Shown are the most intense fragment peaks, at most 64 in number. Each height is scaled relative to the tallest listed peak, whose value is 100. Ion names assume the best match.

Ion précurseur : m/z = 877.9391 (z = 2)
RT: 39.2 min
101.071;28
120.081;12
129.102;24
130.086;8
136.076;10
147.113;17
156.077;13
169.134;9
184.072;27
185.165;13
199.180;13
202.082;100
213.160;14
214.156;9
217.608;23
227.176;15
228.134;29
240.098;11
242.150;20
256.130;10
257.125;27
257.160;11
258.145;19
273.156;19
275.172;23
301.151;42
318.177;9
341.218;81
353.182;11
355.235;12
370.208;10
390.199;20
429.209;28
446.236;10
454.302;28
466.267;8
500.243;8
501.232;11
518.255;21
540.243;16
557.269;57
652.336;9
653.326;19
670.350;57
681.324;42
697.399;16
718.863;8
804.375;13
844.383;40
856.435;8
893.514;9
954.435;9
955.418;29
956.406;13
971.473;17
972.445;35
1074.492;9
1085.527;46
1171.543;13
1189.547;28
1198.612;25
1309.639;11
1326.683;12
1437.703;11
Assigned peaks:
| m/z | ion |
|---|---|
| 101.071 | Imm-Q |
| 129.102 | y1-H2O |
| 130.086 | y1-NH3 |
| 136.076 | Imm-Y |
| 147.113 | y1 |
| 184.072 | b2-H2O |
| 199.180 | int LI-CO |
| 202.082 | b2 |
| 214.156 | int QL-CO |
| 227.176 | int LI |
| 228.134 | int VQ |
| 242.150 | int QL |
| 257.125 | int QQ |
| 257.160 | y2-H2O |
| 258.145 | y2-NH3 |
| 273.156 | a3 |
| 275.172 | y2 |
| 301.151 | b3 |
| 355.235 | int QLI |
| 370.208 | int QQL |
| 390.199 | y3 |
| 429.209 | b4 |
| 500.243 | y4-H2O |
| 501.232 | y4-NH3 |
| 518.255 | y4 |
| 540.243 | b5-NH3 |
| 557.269 | b5 |
| 652.336 | b6-H2O |
| 653.326 | b6-NH3 |
| 670.350 | b6 |
| 681.324 | y5 |
| 718.863 | y11-H2O++ |
| 844.383 | y6 |
| 954.435 | y7-H2O |
| 955.418 | y7-NH3 |
| 972.445 | y7 |
| 1085.527 | y8 |
| 1198.612 | y9 |
| 1309.639 | y10-NH3 |
| 1437.703 | y11-NH3 |
Possible peptides: {"[Carbamidomethyl]-SGVQQLIQYYQDQK": "70%"}

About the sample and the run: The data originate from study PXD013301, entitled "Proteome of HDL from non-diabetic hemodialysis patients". The material is from Homo sapiens. For digestion, trypsin was used. Instrument of acquisition: Q Exactive.